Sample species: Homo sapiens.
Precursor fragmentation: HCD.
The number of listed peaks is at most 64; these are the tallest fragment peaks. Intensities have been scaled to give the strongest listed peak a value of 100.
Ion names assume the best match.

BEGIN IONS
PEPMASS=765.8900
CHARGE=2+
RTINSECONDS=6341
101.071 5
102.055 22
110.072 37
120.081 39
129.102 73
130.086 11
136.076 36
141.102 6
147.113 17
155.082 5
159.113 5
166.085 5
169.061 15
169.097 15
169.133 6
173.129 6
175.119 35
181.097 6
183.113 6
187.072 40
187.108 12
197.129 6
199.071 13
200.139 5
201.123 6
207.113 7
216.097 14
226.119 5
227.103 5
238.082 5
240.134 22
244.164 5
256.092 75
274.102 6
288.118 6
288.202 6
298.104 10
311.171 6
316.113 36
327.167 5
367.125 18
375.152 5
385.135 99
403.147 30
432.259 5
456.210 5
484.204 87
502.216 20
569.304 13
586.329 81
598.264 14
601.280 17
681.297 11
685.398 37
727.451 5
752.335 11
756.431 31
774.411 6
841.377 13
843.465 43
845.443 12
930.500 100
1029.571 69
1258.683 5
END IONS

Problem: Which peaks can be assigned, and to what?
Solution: 102.055 a1 | 141.102 PA-CO internal | 159.113 SV-CO internal | 169.061 b2-H2O | 169.097 PA internal | 169.133 VP-CO internal | 175.119 y1 | 187.072 b2 | 187.108 SV internal | 197.129 VP internal | 240.134 PAA internal | 256.092 GES-H2O internal | 274.102 GES internal | 288.118 a3 | 298.104 b3-H2O | 311.171 PAAA internal | 316.113 b3 | 375.152 a4 | 385.135 b4-H2O | 403.147 b4 | 484.204 b5-H2O | 502.216 b5 | 569.304 y6-NH3 | 586.329 y6 | 601.280 b6 | 685.398 y7 | 756.431 y8 | 843.465 y9 | 930.500 y10 | 1029.571 y11

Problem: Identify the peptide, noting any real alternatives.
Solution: [+42.0106]-SGESVVSSAVPAAATR
Confidence: 99%

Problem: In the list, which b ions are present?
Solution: b2, b3, b4, b5 and b6.

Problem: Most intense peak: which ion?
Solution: Assignment for m/z 930.500: y10, i.e. the last 10 residues (SSAVPAAATR), charge 1+.

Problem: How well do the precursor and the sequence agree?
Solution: The error is -2.0 ppm relative to the theoretical m/z of 765.8916.